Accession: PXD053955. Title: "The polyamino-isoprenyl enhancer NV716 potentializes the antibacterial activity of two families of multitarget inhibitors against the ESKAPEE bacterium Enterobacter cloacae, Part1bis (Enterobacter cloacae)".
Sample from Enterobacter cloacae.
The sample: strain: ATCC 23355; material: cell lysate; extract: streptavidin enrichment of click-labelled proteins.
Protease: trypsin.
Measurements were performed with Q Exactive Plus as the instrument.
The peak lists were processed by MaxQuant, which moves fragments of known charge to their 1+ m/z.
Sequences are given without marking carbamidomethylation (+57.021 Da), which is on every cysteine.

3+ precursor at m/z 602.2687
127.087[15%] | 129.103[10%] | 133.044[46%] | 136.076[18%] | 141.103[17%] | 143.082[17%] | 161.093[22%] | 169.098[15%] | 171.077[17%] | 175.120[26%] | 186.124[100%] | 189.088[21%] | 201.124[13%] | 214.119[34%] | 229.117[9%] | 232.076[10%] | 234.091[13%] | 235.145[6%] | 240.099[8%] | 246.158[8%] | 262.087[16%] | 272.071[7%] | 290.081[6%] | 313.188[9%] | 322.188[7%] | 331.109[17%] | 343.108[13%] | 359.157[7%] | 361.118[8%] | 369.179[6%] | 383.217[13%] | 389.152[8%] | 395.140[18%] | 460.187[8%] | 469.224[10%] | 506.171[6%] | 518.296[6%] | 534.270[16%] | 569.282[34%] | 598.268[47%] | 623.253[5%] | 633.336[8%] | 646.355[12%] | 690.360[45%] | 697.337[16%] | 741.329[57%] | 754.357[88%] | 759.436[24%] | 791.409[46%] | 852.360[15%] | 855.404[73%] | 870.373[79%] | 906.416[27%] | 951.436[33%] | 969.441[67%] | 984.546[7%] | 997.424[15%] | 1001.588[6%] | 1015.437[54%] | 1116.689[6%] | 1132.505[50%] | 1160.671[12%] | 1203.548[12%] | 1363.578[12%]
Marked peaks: y1 +R = 175.120, y2 +A = 246.158, y3 +H = 383.217, y5 +GE = 569.282, y7 +GD = 741.329, y8 +E = 870.373, y9 +V = 969.441, y10 +Y = 1132.505, y11 +A = 1203.548, y12 +C = 1363.578, b2 +NV = 214.119, b3 +V = 313.188, y8-H2O = 852.360, y9-H2O = 951.436, a2 = 186.124, int ECA-H2O = 343.108, int ECA = 361.118, int VEC = 389.152, int CAY = 395.140, int VECA = 460.187, C(cam) immonium = 133.044, Y immonium = 136.076
Candidate sequences: {"NVVECAYVEGDGEHAR": "99%"}
Theoretical neutral mass: 1803.7846 Da
Precursor error: -0.2 ppm
Matched intensity: 46%
Bond coverage: 12 of 15
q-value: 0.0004
Source protein: Malate dehydrogenase (mdh, A0A7H8UCD5)
Protein's organism: Enterobacter cloacae
Stretches of unproven order: N1-V2, G10-D11, G12-E13